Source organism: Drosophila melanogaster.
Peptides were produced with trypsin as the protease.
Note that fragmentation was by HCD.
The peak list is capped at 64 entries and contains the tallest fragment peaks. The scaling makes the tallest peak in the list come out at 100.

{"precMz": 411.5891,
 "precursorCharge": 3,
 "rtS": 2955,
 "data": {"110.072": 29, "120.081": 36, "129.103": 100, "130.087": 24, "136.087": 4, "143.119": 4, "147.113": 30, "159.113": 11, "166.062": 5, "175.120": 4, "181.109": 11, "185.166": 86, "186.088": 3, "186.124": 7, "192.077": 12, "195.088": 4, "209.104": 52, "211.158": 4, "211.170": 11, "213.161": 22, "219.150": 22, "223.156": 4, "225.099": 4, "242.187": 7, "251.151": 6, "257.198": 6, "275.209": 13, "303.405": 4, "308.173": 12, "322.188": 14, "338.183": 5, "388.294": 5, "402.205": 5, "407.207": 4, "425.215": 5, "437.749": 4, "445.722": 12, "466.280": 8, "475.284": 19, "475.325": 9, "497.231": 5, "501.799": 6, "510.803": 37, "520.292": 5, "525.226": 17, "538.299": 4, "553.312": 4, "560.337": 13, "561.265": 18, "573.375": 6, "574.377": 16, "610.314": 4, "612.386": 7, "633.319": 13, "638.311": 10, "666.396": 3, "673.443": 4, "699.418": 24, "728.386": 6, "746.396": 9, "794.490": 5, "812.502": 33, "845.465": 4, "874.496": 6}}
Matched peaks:
| m/z | ion |
|---|---|
| 147.113 | y1 |
| 275.209 | y2 |
| 388.294 | y3 |
| 475.325 | y4 |
| 612.386 | y5 |
| 699.418 | y6 |
| 812.502 | y7 |
| 475.284 | y8++ |
| 510.803 | y9++ |
| 560.337 | y10++ |
| 213.161 | b2 |
| 845.465 | b8 |
| 129.103 | y1-H2O |
| 130.087 | y1-NH3 |
| 257.198 | y2-H2O |
| 794.490 | y7-H2O |
| 466.280 | y8-H2O++ |
| 501.799 | y9-H2O++ |
| 185.166 | a2 |
| 181.109 | internal-AH-CO |
| 209.104 | internal-AH |
| 223.156 | internal-HL-CO |
| 225.099 | internal-SH |
| 242.187 | internal-LK |
| 251.151 | internal-HL |
| 308.173 | internal-VAH |
| 322.188 | internal-AHL |
| 338.183 | internal-HLS |
| 425.215 | internal-LSHS |
| 110.072 | Imm-H |
Peptide matches:
  LVAHLSHSLKK [confident]
Modifications: none; Calculated monoisotopic mass: 1231.7401 Da; Cleavages seen: 10 of 10; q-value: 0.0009; Source protein: Acetyl-CoA acetyltransferase 1, isoform A (Acat1, Q9W3N9); Neutral mass: 1231.745 Da; Order not fixed by the main ion series: none